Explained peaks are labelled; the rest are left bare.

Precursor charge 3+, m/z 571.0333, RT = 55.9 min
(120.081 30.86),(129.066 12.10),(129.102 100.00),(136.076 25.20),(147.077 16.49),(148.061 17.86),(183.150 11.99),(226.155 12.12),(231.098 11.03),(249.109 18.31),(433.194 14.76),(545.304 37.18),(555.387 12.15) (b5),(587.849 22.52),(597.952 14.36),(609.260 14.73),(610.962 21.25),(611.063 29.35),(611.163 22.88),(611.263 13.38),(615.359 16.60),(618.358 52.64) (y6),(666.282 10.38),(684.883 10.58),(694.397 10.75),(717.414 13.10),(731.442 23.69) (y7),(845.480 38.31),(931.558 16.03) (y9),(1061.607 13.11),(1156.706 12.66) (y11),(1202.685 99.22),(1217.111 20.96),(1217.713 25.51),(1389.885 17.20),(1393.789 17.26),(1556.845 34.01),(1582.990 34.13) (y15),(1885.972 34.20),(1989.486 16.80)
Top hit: KSIILPKSLISVVRSA
ID confidence: very likely
Calculated mass: 1710.0767 Da; Error: +0.8 ppm; Matched intensity: 16%; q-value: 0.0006; Protein's organism: Homo sapiens; Measured neutral mass: 1710.078 Da; Residues whose order the peaks leave open: S2-L5, P6-K7, S8-L9, S11-A16

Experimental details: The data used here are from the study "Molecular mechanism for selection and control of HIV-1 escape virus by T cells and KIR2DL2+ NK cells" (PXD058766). Organisms in this study: Homo sapiens and Human immunodeficiency virus 1. The sample: strain: CD4.221-C*12:02; material: B lymphoblastoid cells; treatment: HIV-1 NL4-3 PolV472A infection; genotype: virus Pol V472A mutant; time: 3 days post infection; extract: HLA class I peptides (W6/32 immunoprecipitation); fraction: even fraction pool. Which protease was used? None; the peptides were measured undigested. The spectra were recorded on Q Exactive HF.